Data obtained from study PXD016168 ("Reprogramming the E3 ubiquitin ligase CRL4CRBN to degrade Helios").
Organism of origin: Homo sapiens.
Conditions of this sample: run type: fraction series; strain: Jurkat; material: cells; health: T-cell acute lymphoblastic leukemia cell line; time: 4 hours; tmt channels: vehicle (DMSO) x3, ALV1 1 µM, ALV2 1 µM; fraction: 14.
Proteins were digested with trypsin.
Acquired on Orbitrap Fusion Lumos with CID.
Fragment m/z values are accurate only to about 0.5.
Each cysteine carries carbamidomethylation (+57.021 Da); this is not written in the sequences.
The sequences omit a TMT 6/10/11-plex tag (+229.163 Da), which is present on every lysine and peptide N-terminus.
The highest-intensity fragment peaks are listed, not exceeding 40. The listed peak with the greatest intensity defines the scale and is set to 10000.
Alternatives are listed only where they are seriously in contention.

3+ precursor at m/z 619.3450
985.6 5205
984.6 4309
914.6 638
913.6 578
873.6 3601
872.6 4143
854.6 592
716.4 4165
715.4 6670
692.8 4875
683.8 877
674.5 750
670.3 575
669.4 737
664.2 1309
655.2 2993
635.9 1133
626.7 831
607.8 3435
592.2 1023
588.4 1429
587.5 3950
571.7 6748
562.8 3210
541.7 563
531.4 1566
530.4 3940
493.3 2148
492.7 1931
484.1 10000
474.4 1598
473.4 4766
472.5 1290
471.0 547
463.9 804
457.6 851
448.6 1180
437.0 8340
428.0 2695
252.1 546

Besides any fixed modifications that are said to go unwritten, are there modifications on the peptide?
No, none.

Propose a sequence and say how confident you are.
SDSPVPTAPTSGGPK 99%

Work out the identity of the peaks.
  484.1 b8-H2O++
  437.0 y7++
  571.7 y10++
  715.4 b5
  692.8 b13++
  473.4 y2
  984.6 b8
  872.6 y7
  587.5 y4
  530.4 y3
  428.0 y7-H2O++
  492.7 b8++
  474.4 y2 isotope
  531.4 y3 isotope
  588.4 y4 isotope
  664.2 b12++
  472.5 y8++
  448.6 b7-H2O++
  592.2 b10++
  457.6 b7++
  674.5 y5
  669.4 y12++
  854.6 y7-H2O
  913.6 b7

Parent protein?
N(6)-adenosine-methyltransferase catalytic subunit METTL3 (METTL3, Q86U44), residues 48 to 62.

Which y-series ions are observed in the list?
y2, y3, y4, y5, y7, y8, y10 and y12.

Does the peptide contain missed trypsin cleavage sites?
No site was missed.

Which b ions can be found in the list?
b5, b7, b8, b10, b12 and b13.